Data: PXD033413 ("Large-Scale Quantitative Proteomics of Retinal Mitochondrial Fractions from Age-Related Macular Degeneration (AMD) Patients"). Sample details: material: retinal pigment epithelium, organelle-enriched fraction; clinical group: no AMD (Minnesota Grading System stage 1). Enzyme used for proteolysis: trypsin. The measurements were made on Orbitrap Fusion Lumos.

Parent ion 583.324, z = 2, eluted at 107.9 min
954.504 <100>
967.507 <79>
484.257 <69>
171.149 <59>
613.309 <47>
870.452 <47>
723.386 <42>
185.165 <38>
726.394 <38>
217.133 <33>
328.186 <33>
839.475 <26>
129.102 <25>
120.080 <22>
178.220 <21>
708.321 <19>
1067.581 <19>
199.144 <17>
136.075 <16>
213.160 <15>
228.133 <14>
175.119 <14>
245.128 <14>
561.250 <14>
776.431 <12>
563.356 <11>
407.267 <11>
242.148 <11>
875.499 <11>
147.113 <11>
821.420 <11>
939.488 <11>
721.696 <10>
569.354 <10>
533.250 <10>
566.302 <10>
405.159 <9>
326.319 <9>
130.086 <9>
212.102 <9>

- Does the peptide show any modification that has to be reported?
  Yes - carbamidomethylation on C5.

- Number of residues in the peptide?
  Residue count: 10.

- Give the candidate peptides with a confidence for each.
  VVPFC(+57.02)GVFLK (confidence 0.99)

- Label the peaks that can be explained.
  147.11 y1, 407.27 y3, 563.36 y5, 723.39 y6, 870.45 y7, 967.51 y8, 484.26 y8++, 199.14 b2, 129.10 y1-H2O, 130.09 y1-NH3, 171.15 a2, 405.16 int. PFC(+57.02), 561.25 int. PFC(+57.02)GV, 708.32 int. PFC(+57.02)GVF, 120.08 immonium F

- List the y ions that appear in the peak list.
  y1, y3, y5, y6, y7 and y8.

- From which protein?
  1-phosphatidylinositol 4,5-bisphosphate phosphodiesterase epsilon-1 (PLCE1, Q9P212), residues 702 to 711.